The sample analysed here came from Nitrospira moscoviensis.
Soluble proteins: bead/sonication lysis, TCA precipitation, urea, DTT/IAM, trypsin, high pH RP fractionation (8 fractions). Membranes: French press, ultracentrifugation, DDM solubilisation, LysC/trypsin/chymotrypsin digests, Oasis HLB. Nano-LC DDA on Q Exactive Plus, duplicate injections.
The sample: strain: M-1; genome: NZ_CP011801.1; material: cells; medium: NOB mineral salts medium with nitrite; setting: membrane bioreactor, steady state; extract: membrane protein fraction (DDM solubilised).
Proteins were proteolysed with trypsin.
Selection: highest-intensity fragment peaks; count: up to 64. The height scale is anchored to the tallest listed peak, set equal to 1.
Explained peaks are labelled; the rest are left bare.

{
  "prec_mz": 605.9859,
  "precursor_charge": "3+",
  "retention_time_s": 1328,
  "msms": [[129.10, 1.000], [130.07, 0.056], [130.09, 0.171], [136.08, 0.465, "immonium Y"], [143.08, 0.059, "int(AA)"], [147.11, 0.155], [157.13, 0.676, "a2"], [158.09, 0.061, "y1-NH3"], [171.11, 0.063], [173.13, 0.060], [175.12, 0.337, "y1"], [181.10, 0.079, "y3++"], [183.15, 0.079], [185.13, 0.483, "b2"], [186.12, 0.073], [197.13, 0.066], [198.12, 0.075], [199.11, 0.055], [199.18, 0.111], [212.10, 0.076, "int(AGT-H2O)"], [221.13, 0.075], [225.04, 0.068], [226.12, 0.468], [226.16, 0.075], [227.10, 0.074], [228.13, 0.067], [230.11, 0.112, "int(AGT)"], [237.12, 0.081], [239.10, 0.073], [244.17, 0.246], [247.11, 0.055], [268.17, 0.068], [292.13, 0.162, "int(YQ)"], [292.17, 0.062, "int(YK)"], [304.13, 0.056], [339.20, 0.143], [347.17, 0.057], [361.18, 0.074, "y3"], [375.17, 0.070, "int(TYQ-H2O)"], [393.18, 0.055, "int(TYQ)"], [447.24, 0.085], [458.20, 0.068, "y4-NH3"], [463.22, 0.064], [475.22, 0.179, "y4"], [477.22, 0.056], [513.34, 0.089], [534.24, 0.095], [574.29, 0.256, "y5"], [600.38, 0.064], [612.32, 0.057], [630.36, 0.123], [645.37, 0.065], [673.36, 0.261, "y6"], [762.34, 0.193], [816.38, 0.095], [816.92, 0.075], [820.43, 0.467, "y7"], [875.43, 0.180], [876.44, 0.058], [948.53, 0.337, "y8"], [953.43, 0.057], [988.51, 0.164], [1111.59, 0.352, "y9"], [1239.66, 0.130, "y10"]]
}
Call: LAAGTYQYKFVVNGER
Probability: 99%
Modified residues: none; Intensity explained: 49%